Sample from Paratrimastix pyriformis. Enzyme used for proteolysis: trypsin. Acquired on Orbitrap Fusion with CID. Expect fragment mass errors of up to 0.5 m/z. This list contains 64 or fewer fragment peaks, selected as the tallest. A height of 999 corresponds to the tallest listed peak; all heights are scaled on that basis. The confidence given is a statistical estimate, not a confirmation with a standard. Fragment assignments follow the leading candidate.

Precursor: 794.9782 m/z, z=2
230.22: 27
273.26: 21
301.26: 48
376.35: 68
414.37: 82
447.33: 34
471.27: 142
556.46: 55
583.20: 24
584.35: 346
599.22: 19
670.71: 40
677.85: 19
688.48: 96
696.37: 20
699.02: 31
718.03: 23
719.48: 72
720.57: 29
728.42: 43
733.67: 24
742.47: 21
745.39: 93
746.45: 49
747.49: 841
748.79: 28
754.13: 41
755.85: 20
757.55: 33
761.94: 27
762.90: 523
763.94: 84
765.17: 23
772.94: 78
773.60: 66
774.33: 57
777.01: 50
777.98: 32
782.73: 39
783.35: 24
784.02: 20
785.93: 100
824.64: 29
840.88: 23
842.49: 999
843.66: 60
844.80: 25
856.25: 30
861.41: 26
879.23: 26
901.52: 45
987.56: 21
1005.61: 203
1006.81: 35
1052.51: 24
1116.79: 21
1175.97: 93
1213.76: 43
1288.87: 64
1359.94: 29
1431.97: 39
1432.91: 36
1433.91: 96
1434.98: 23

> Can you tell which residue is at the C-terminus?
Lysine [K].

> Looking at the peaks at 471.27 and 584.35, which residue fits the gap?
Spacing 113.08 -> leucine or isoleucine (L/I), residue mass 113.08.

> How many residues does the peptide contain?
The peptide has 12 residues.

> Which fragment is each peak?
y(1) = 376.35, y(2) = 447.33, y(5) = 688.48, y(6) = 745.39, y(7) = 842.49, y(8) = 1005.61, y(10) = 1175.97, y(11) = 1288.87, b(1) = 301.26, b(2) = 414.37, b(3) = 471.27, b(4) = 584.35, b(5) = 747.49, b(7) = 901.52, b(11) = 1213.76, y(6)-NH3 = 728.42, y(7)-H2O = 824.64, y(8)-H2O = 987.56, a(1) = 273.26, a(4) = 556.46, a(5) = 719.48, p-H2O^2 = 785.93, y(6) isotope = 746.45, y(7) isotope = 843.66, y(8) isotope = 1006.81

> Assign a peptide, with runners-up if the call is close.
- (tmt)-ALGLYPGPGSAK(tmt), very strong

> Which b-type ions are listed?
b1, b2, b3, b4, b5, b7 and b11.

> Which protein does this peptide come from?
Uncharacterized protein (PAPYR_447, A0ABQ8UVR0), residues 903 to 914.

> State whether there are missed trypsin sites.
None present.